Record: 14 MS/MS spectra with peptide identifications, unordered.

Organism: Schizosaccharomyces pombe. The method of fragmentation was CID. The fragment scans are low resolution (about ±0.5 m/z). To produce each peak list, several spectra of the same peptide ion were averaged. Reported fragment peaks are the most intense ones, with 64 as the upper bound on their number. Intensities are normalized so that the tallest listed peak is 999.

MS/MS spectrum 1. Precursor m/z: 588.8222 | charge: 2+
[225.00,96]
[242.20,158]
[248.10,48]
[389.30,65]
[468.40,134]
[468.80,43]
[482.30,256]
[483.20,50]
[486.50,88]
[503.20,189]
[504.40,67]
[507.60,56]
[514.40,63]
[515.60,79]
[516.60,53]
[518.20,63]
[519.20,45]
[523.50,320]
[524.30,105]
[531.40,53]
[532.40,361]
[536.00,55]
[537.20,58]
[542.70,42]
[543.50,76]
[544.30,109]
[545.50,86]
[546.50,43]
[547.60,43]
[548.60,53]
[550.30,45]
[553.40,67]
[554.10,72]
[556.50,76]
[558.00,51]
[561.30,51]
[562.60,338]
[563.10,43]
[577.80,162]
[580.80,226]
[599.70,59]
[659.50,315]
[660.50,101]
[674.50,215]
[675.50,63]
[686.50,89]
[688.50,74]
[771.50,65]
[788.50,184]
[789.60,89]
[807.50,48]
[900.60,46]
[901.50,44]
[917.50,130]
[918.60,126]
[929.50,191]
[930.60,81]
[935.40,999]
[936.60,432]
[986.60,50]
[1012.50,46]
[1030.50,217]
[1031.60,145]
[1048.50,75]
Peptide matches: {"IQFERPSATK": "99%"}
Theoretical neutral mass: 1175.6299 Da
Peak assignments: 225.00 -> b2-NH3, 242.20 -> b2, 248.10 -> y2, 468.40 -> y8^2+, 503.20 -> y5, 504.40 -> y5 iso1, 518.20 -> b4, 523.50 -> y9-H2O^2+, 532.40 -> y9^2+, 659.50 -> y6, 660.50 -> y6 iso1, 674.50 -> b5, 675.50 -> b5 iso1, 788.50 -> y7, 789.60 -> y7 iso1, 917.50 -> y8-H2O, 929.50 -> b8, 930.60 -> b8 iso1, 935.40 -> y8, 936.60 -> y8 iso1, 1012.50 -> b9-H2O, 1030.50 -> b9, 1031.60 -> b9 iso1

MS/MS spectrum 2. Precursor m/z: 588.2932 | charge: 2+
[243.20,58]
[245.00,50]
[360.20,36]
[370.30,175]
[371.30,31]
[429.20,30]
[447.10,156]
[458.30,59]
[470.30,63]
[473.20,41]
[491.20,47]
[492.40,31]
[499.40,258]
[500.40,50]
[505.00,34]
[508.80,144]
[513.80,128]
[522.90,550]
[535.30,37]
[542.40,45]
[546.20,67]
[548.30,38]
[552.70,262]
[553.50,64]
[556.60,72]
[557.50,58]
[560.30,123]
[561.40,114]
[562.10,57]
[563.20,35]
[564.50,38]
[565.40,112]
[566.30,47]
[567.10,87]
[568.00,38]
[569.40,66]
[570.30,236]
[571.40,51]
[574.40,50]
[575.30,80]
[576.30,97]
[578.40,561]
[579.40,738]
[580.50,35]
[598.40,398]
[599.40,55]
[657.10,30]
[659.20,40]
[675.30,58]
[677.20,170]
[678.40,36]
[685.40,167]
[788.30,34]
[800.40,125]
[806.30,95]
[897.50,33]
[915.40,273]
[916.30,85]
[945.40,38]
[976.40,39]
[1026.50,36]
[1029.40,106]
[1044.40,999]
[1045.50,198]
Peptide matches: {"KAGLEVSDDEL": "99%"}
Theoretical neutral mass: 1174.5717 Da
Peak assignments: 243.20 -> y2-H2O, 370.30 -> b4, 371.30 -> b4 iso1, 473.20 -> y4-H2O, 491.20 -> y4, 499.40 -> b5, 500.40 -> b5 iso1, 522.90 -> b10^2+, 560.30 -> y5-H2O, 570.30 -> a6, 578.40 -> y5, 579.40 -> prec-H2O^2+, 598.40 -> b6, 599.40 -> b6 iso1, 659.20 -> y6-H2O, 677.20 -> y6, 685.40 -> b7, 788.30 -> y7-H2O, 800.40 -> b8, 806.30 -> y7, 897.50 -> b9-H2O, 915.40 -> b9, 916.30 -> b9 iso1, 976.40 -> y9, 1026.50 -> b10-H2O, 1029.40 -> y10-H2O, 1044.40 -> b10, 1045.50 -> b10 iso1

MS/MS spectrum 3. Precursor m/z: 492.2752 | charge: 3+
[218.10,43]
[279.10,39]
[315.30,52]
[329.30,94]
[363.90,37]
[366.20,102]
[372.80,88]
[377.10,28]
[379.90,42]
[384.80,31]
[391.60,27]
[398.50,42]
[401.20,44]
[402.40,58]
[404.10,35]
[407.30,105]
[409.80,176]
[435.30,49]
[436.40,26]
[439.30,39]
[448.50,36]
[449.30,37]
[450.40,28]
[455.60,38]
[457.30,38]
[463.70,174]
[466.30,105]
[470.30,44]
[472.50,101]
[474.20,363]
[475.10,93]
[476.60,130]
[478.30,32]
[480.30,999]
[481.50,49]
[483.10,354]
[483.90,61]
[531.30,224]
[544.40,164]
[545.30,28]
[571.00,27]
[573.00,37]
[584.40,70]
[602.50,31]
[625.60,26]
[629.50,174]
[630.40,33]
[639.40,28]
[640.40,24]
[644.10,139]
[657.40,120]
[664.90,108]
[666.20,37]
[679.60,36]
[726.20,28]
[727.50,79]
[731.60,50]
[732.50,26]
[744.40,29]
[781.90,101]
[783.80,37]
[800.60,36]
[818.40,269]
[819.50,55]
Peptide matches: {"SQTQVISSIEALAK": "99%"}
Theoretical neutral mass: 1473.8039 Da
Peak assignments: 218.10 -> y2, 329.30 -> b6^2+, 366.20 -> y7^2+, 372.80 -> b7^2+, 402.40 -> y4, 407.30 -> b8-H2O^2+, 409.80 -> y8^2+, 463.70 -> b9-H2O^2+, 466.30 -> y9^2+, 531.30 -> y5, 544.40 -> b5, 545.30 -> b5 iso1, 629.50 -> b12^2+, 639.40 -> b6-H2O, 657.40 -> b6, 664.90 -> b13^2+, 744.40 -> b7, 818.40 -> y8, 819.50 -> y8 iso1

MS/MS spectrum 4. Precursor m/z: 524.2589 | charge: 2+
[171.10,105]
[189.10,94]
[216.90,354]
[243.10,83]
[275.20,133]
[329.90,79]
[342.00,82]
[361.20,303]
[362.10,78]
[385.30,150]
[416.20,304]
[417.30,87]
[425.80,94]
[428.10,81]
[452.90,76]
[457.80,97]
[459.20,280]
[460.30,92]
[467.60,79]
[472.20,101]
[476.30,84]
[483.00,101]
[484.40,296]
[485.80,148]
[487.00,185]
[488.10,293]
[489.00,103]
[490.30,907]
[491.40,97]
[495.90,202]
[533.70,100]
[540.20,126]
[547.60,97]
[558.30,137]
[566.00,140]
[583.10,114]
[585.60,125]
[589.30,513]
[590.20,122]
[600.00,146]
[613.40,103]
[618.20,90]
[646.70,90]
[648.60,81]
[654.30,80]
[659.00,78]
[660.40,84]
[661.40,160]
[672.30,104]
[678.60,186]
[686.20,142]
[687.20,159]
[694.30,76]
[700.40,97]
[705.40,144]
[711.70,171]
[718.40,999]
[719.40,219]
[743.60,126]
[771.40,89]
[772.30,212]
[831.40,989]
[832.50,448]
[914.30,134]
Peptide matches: {"SEIEVEWR": "99%"}
Theoretical neutral mass: 1046.5033 Da
Peak assignments: 189.10 -> a2, 216.90 -> b2, 361.20 -> y2, 362.10 -> y2 iso1, 416.20 -> y6^2+, 459.20 -> b4, 460.30 -> b4 iso1, 490.30 -> y3, 491.40 -> y3 iso1, 540.20 -> b5-H2O, 558.30 -> b5, 589.30 -> y4, 590.20 -> y4 iso1, 718.40 -> y5, 719.40 -> y5 iso1, 831.40 -> y6, 832.50 -> y6 iso1

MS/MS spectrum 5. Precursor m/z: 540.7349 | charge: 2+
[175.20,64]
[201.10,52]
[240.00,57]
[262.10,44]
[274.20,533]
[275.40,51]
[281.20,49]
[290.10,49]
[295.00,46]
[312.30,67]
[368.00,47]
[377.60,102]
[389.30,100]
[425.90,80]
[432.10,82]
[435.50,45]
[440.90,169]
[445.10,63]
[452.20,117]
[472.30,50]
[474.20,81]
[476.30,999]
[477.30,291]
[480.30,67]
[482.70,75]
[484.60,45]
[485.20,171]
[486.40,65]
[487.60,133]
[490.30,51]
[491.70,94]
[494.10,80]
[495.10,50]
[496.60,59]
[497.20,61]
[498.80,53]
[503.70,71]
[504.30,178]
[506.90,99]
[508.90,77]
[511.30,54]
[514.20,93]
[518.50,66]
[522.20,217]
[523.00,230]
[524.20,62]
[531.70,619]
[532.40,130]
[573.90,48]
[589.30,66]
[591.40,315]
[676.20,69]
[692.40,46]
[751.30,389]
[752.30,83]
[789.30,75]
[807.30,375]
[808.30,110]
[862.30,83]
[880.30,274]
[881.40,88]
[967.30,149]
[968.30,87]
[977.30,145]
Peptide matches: {"LSEC[+57.0215]SDDVR": "99%"}
Theoretical neutral mass: 1079.4553 Da
Peak assignments: 175.20 -> y1, 201.10 -> b2, 274.20 -> y2, 312.30 -> b3-H2O, 389.30 -> y3, 440.90 -> y7^2+, 472.30 -> b4-H2O, 490.30 -> b4, 504.30 -> y4, 531.70 -> prec-H2O^2+, 591.40 -> y5, 692.40 -> b6, 751.30 -> y6, 752.30 -> y6 iso1, 789.30 -> b7-H2O, 807.30 -> b7, 808.30 -> b7 iso1, 862.30 -> y7-H2O, 880.30 -> y7, 881.40 -> y7 iso1, 967.30 -> y8, 968.30 -> y8 iso1

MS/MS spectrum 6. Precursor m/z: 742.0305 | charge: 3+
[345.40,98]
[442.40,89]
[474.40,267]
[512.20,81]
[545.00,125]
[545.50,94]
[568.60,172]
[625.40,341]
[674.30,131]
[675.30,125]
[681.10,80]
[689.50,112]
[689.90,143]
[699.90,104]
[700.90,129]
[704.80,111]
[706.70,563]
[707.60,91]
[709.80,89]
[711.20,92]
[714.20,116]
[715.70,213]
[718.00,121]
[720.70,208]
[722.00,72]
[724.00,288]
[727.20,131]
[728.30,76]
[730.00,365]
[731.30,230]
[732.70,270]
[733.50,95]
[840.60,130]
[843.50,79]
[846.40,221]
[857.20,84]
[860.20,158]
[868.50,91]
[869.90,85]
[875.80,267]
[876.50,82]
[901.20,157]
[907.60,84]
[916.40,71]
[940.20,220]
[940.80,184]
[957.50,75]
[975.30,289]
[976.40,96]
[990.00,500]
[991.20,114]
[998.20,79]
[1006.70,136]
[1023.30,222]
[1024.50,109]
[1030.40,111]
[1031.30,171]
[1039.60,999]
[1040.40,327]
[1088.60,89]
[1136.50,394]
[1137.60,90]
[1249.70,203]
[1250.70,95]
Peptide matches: {"QGDIGNQFYLIEDGEAEVVK": "99%"}
Theoretical neutral mass: 2223.0695 Da
Peak assignments: 474.40 -> y4, 545.00 -> y10^2+, 625.40 -> b11^2+, 674.30 -> y6, 689.90 -> b12^2+, 731.30 -> y7, 840.60 -> b15^2+, 843.50 -> b8-NH3, 846.40 -> y8, 860.20 -> b8, 875.80 -> b16^2+, 957.50 -> y9-H2O, 975.30 -> y9, 976.40 -> y9 iso1, 990.00 -> b18^2+, 1023.30 -> b9, 1039.60 -> b19^2+, 1088.60 -> y10, 1136.50 -> b10, 1137.60 -> b10 iso1, 1249.70 -> b11, 1250.70 -> b11 iso1

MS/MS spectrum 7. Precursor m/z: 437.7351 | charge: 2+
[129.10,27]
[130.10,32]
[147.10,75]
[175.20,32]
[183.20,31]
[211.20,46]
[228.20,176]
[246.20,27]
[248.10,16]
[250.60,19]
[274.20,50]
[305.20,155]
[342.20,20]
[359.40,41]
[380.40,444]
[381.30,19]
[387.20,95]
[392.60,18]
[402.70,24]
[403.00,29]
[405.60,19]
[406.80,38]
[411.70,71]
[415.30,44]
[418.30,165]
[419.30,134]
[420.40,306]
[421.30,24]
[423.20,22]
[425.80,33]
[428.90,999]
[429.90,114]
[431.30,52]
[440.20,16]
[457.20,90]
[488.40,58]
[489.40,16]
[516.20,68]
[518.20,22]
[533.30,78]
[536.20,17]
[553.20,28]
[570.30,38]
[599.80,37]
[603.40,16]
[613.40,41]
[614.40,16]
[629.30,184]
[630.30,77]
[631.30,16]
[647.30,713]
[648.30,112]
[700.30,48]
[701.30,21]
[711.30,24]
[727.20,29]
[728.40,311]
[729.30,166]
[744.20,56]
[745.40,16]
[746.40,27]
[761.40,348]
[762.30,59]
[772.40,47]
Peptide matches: {"INNDIGTK": "99%"}
Theoretical neutral mass: 873.4556 Da
Peak assignments: 129.10 -> y1-H2O, 130.10 -> y1-NH3, 147.10 -> y1, 211.20 -> b2-NH3, 228.20 -> b2, 305.20 -> y3, 342.20 -> b3, 418.30 -> y4, 428.90 -> prec-H2O^2+, 440.20 -> b4-NH3, 457.20 -> b4, 533.30 -> y5, 553.20 -> b5-NH3, 570.30 -> b5, 629.30 -> y6-H2O, 647.30 -> y6, 648.30 -> y6 iso1, 711.30 -> b7-NH3, 728.40 -> b7, 729.30 -> b7 iso1, 761.40 -> y7, 762.30 -> y7 iso1

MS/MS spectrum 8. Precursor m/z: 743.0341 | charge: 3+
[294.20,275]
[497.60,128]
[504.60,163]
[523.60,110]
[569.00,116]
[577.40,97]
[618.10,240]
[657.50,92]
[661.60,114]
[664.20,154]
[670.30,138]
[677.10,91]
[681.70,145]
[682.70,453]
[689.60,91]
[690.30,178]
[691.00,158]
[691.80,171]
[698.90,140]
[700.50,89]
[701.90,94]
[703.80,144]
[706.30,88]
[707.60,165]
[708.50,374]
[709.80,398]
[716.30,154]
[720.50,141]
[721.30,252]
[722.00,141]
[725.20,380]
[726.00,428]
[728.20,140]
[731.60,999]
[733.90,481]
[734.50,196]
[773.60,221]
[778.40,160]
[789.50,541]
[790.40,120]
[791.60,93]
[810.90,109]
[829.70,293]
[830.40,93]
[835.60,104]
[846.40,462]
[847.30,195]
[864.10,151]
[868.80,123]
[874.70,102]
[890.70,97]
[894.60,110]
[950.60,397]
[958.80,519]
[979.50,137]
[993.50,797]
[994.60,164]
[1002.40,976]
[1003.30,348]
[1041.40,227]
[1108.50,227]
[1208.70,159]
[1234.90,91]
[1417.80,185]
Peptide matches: {"SHSQEIKPIVDFGPDEETAK": "99%"}
Theoretical neutral mass: 2226.0804 Da
Peak assignments: 294.20 -> b3-H2O, 577.40 -> y5, 618.10 -> b11^2+, 682.70 -> b12-H2O^2+ or b6, 691.80 -> b12^2+, 709.80 -> y13^2+, 773.60 -> y14^2+, 789.50 -> y7, 790.40 -> y7 iso1, 830.40 -> y15^2+, 846.40 -> y8, 847.30 -> y8 iso1, 890.70 -> b16^2+, 894.60 -> y16^2+, 958.80 -> y17^2+, 993.50 -> y9, 994.60 -> y9 iso1, 1002.40 -> y18^2+, 1041.40 -> b19^2+, 1108.50 -> y10, 1234.90 -> b11, 1417.80 -> y13

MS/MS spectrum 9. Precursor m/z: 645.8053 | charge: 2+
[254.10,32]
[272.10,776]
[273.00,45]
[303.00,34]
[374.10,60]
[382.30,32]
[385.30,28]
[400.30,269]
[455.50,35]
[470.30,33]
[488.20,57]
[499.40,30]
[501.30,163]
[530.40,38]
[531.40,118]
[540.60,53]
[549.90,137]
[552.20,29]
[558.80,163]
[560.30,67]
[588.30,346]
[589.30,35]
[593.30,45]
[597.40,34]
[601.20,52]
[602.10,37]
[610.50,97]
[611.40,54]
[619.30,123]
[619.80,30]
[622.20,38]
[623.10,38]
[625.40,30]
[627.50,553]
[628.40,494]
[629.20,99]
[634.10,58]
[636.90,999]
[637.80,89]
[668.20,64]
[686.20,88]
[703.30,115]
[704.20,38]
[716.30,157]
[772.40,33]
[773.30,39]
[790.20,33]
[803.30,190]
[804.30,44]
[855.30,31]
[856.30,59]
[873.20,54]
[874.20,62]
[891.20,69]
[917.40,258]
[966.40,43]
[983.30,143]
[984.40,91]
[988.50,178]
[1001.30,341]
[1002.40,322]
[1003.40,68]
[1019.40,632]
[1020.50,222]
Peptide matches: {"SSQANSQSTQPR": "99%"}
Theoretical neutral mass: 1289.5960 Da
Peak assignments: 254.10 -> y2-H2O, 272.10 -> y2, 374.10 -> b4, 400.30 -> y3, 470.30 -> b5-H2O, 488.20 -> b5, 501.30 -> y4, 549.90 -> y10-H2O^2+, 558.80 -> y10^2+, 588.30 -> y5, 589.30 -> y5 iso1, 636.90 -> prec-H2O^2+, 686.20 -> b7-NH3, 703.30 -> b7, 704.20 -> b7 iso1, 716.30 -> y6, 773.30 -> b8-NH3, 803.30 -> y7, 804.30 -> y7 iso1, 917.40 -> y8, 988.50 -> y9, 1019.40 -> b10, 1020.50 -> b10 iso1

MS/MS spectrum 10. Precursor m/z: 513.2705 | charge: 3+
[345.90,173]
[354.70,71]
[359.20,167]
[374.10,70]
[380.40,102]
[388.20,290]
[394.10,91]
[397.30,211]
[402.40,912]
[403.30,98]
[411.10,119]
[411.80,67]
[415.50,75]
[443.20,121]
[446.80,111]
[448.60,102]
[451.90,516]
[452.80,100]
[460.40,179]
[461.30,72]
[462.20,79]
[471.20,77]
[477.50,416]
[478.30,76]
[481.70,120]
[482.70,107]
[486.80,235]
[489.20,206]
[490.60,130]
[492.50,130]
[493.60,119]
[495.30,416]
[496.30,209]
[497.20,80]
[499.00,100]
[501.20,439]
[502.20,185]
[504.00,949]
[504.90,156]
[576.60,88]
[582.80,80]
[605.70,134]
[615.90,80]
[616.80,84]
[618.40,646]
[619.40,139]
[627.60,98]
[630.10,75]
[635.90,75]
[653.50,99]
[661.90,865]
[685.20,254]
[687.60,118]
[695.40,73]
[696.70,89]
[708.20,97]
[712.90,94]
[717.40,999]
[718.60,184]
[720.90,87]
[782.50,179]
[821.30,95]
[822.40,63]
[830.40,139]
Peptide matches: {"NTIHNQLVEDVQK": "99%"}
Theoretical neutral mass: 1536.7896 Da
Peak assignments: 354.70 -> b6^2+, 359.20 -> y6^2+, 374.10 -> y3, 402.40 -> b7-H2O^2+, 451.90 -> b8-H2O^2+, 489.20 -> y4, 582.80 -> b10^2+, 618.40 -> y5, 619.40 -> y5 iso1, 661.90 -> y11^2+, 708.20 -> b6, 717.40 -> y6, 718.60 -> y6 iso1, 821.30 -> b7, 822.40 -> b7 iso1, 830.40 -> y7

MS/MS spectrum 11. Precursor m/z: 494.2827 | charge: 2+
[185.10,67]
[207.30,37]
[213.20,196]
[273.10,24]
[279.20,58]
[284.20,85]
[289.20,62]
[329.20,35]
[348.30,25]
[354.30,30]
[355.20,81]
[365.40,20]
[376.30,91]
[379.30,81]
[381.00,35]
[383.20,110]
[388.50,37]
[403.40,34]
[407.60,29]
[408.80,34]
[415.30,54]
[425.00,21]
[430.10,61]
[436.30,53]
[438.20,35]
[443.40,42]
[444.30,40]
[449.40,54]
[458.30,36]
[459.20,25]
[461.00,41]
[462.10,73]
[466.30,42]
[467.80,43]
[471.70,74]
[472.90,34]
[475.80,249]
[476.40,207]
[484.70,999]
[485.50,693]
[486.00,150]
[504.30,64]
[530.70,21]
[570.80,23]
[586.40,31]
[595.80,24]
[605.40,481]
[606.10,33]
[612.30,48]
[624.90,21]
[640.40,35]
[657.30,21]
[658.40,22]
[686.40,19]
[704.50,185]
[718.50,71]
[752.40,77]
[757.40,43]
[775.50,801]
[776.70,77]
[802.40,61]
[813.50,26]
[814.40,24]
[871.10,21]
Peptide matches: {"LVAVTQSNR": "99%"}
Theoretical neutral mass: 986.5509 Da
Peak assignments: 213.20 -> b2, 284.20 -> b3, 289.20 -> y2, 365.40 -> b4-H2O, 376.30 -> y3, 379.30 -> y7-H2O^2+, 383.20 -> b4, 466.30 -> b5-H2O, 504.30 -> y4, 605.40 -> y5, 686.40 -> y6-H2O, 704.50 -> y6, 775.50 -> y7, 813.50 -> b8

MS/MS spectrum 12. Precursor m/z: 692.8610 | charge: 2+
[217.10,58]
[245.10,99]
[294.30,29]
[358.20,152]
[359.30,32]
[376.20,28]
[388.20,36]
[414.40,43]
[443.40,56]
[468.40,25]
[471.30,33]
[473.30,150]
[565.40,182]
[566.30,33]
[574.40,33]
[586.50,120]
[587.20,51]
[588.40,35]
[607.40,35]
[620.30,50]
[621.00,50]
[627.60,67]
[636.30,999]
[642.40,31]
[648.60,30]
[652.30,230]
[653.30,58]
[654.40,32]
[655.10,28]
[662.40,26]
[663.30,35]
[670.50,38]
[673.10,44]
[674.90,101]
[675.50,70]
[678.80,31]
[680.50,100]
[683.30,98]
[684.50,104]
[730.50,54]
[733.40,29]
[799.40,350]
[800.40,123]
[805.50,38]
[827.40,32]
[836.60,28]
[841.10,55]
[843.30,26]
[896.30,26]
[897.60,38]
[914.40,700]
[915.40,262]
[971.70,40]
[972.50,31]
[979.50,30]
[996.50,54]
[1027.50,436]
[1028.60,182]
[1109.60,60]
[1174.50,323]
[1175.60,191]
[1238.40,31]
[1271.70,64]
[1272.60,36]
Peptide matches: {"IPFLDFSPSSFK": "99%"}
Theoretical neutral mass: 1383.7075 Da
Peak assignments: 294.30 -> y2, 358.20 -> b3, 359.30 -> b3 iso1, 471.30 -> b4, 565.40 -> y5, 566.30 -> y5 iso1, 586.50 -> b5, 636.30 -> y11^2+, 652.30 -> y6, 653.30 -> y6 iso1, 733.40 -> b6, 799.40 -> y7, 800.40 -> y7 iso1, 914.40 -> y8, 915.40 -> y8 iso1, 1027.50 -> y9, 1028.60 -> y9 iso1, 1174.50 -> y10, 1175.60 -> y10 iso1, 1271.70 -> y11, 1272.60 -> y11 iso1

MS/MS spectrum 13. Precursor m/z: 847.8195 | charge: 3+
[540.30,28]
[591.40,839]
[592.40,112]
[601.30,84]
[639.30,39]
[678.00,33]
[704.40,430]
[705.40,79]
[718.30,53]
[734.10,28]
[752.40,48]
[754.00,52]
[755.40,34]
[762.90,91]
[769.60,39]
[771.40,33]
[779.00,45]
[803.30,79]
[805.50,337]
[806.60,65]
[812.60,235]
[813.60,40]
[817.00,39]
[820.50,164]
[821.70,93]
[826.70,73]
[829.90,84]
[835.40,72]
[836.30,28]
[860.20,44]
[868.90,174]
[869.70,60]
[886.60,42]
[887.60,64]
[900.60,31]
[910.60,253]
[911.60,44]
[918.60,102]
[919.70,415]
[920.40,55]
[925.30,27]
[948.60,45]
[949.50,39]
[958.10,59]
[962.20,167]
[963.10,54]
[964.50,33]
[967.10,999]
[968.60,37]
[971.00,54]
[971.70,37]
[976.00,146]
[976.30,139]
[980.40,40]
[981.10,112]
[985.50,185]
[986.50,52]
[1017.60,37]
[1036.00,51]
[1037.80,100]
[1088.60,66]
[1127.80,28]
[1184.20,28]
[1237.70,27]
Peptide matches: {"IVLQFPSTVPANSVAVLTLPFTAR": "90%"}
Theoretical neutral mass: 2540.4366 Da
Peak assignments: 591.40 -> y5, 592.40 -> y5 iso1, 601.30 -> b5, 704.40 -> y6, 705.40 -> y6 iso1, 762.90 -> b15^2+, 779.00 -> y15^2+, 805.50 -> y7, 806.60 -> y7 iso1, 812.60 -> b16^2+, 868.90 -> b17^2+, 886.60 -> b8, 910.60 -> b18-H2O^2+, 918.60 -> y8, 919.70 -> b18^2+, 962.20 -> y19-H2O^2+, 967.10 -> b19-H2O^2+, 968.60 -> b9-NH3, 976.00 -> b19^2+, 985.50 -> b9, 986.50 -> b9 iso1, 1017.60 -> y9, 1088.60 -> y10

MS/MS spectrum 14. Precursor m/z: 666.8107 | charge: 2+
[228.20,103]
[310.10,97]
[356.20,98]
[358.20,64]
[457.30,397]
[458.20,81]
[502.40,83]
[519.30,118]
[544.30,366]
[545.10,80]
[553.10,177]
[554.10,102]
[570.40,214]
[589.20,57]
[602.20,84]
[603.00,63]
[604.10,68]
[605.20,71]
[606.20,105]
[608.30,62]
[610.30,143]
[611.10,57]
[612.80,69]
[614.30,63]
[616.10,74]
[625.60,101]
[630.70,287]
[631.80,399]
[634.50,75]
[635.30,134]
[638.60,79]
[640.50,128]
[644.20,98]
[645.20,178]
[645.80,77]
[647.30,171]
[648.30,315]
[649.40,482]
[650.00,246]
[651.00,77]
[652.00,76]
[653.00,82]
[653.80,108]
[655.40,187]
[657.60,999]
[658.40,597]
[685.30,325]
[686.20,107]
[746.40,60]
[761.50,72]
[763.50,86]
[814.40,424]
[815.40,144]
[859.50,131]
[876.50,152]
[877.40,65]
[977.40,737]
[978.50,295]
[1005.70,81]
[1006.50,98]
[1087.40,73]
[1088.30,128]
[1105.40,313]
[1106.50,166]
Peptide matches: {"LNQYEDIM[+15.9949]YK": "99%"}
Theoretical neutral mass: 1331.6068 Da
Peak assignments: 228.20 -> b2, 310.10 -> y2, 356.20 -> b3, 457.30 -> y3, 458.20 -> y3 iso1, 502.40 -> b4-NH3, 519.30 -> b4, 570.40 -> y4, 610.30 -> y9^2+, 648.30 -> b5, 657.60 -> prec-H2O^2+, 685.30 -> y5, 686.20 -> y5 iso1, 746.40 -> b6-NH3, 763.50 -> b6, 814.40 -> y6, 815.40 -> y6 iso1, 859.50 -> b7-NH3, 876.50 -> b7, 877.40 -> b7 iso1, 977.40 -> y7, 978.50 -> y7 iso1, 1006.50 -> b8-NH3, 1087.40 -> y8-H2O, 1105.40 -> y8, 1106.50 -> y8 iso1